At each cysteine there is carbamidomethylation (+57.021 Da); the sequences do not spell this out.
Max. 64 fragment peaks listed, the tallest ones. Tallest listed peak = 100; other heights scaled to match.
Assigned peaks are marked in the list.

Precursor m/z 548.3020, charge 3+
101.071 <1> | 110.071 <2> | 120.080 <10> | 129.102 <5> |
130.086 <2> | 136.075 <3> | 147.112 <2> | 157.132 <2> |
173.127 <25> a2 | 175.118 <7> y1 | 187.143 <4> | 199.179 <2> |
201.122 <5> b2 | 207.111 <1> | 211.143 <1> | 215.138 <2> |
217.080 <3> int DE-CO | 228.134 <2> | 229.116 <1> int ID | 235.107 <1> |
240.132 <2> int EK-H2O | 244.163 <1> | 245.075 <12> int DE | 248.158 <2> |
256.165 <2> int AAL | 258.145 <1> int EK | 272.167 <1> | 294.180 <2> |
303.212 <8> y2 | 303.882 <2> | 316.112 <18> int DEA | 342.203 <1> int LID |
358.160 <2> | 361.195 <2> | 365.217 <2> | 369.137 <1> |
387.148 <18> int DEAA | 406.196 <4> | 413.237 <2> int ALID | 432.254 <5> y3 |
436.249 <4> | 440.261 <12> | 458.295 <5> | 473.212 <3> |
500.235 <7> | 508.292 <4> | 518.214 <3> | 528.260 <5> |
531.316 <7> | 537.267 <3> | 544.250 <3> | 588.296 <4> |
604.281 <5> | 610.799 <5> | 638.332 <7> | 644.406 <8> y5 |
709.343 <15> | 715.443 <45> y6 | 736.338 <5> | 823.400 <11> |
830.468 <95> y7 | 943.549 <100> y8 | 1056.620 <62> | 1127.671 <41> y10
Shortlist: {"TVDEAALIDALVEKR": 0.99}
Chemical formula: C71H123N19O25; Calculated monoisotopic mass: 1641.8938 Da; Mass error: -5.8 ppm; Share of listed intensity explained: 63%; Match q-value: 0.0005; From protein: D-isomer specific 2-hydroxyacid dehydrogenase NAD-binding domain-containing protein (PPAR00522_LOCUS17752, A0A7S0YLA2); Residues: 253-267

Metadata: The analysed material came from Polytomella sp. SAG 198.80. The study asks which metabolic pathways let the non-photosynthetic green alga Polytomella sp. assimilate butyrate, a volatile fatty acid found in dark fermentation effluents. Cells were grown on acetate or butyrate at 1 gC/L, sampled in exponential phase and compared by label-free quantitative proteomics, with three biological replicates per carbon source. Sample details: strain: SAG 198.80; material: cells; medium: HAP medium with acetate (1 gC/L); time: exponential growth phase. Protein cleavage by trypsin. Data were collected on Q Exactive HF.